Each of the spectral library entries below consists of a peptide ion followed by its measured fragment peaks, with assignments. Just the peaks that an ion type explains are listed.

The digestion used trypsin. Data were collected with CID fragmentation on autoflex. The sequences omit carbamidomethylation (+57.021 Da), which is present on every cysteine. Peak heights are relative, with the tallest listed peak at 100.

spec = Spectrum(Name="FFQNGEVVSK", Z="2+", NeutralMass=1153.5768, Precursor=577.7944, peak_list=[(860.448, 100, "y8"), (732.389, 74, "y7"), (843.423, 43, "y8-NH3"), (1007.516, 40, "y9"), (267.151, 33, "a2"), (618.344, 26, "y6"), (1154.583, 22, "p"), (990.489, 14, "y9-NH3"), (295.147, 11, "b2"), (432.283, 9, "y4"), (333.212, 8, "y3"), (423.201, 7, "b3"), (234.145, 6, "y2"), (822.374, 5, "b7"), (805.343, 5, "b7-NH3"), (723.314, 4, "b6"), (429.173, 4, "int. QNGE"), (842.433, 3, "y8-H2O"), (276.135, 3, "int. FQ"), (537.244, 3, "b4"), (561.321, 3, "y5")])
Reliability: 99%